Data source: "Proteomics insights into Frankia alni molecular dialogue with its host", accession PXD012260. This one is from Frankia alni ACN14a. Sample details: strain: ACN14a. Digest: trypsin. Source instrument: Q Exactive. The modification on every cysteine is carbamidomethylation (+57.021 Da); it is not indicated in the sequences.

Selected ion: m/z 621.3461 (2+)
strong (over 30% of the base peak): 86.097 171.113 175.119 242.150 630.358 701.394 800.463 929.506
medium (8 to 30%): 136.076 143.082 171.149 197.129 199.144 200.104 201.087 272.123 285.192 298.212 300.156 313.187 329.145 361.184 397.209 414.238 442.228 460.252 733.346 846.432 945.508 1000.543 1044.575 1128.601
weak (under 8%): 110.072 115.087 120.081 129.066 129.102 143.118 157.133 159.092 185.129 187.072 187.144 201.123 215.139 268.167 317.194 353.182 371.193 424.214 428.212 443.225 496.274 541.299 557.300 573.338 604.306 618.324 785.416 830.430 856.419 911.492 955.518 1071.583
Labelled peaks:
701.394	y7
800.463	y8
630.358	y6
86.097	L/I immonium
171.113	b2
242.150	b3
929.506	y9
175.119	y1
1000.543	y10
460.252	y4
201.087	int. AE
200.104	int. GAA
300.156	int. AEV
285.192	a4
361.184	y3
1128.601	y12
329.145	int. GAAE
442.228	b5
313.187	b4
414.238	a5
143.082	int. AA
272.123	int. AAE
143.118	a2
371.193	int. AAEV
573.338	y5
443.225	y4-NH3
115.087	int. AA-CO
541.299	b6
187.072	int. GE
1071.583	y11
911.492	y9-H2O
129.066	int. GA
What it could be:
- LGAAEVAGIVGER [0.99]
Mass error: +0.1 ppm; Explained intensity: 74%; Bond coverage: 11 of 12; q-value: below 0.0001; Species: Frankia alni; Residues the ladder does not order: G11-E12